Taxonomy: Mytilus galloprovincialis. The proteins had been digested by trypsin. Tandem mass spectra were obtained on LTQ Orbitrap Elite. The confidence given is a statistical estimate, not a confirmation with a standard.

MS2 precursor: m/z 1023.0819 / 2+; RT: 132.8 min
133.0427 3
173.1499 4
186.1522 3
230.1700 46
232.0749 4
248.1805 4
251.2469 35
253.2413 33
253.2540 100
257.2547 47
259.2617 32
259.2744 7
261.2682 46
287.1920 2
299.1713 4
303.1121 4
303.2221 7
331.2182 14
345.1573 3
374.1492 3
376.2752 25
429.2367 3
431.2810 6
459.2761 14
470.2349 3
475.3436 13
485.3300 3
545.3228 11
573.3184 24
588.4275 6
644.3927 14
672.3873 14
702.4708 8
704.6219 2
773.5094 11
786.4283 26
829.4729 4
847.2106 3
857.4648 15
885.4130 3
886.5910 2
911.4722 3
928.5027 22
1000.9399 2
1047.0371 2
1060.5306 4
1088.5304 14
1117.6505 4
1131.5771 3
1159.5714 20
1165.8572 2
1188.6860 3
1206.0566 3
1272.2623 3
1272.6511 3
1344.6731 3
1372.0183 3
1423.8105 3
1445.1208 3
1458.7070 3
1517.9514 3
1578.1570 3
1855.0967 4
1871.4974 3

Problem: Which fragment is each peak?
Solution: 376.2752 is y1, 475.3436 is y2, 588.4275 is y3, 702.4708 is y4, 773.5094 is y5, 886.5910 is y6, 1117.6505 is y8, 1188.6860 is y9, 331.2182 is b1, 459.2761 is b2, 573.3184 is b3, 672.3873 is b4, 786.4283 is b5, 857.4648 is b6, 928.5027 is b7, 1088.5304 is b8, 1159.5714 is b9, 1272.6511 is b10, 911.4722 is b7-NH3, 303.2221 is a1, 431.2810 is a2, 545.3228 is a3, 644.3927 is a4, 829.4729 is a6, 1131.5771 is a9, 299.1713 is int(IAN), 303.1121 is int(AAC[+57.0215]), 345.1573 is int(C[+57.0215]AI), 374.1492 is int(AAC[+57.0215]A), 133.0427 is imm(C(cam)), 230.1700 is cleaved tag

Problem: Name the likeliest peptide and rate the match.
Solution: [+229.1629]-TQNVNAAC[+57.0215]AIANIVK[+229.1629]
Assignment confidence: 99%

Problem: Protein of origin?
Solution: T-complex protein 1 subunit alpha (MGAL_10B085441, A0A8B6DIG2), residues 22 to 36.

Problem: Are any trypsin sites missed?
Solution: None.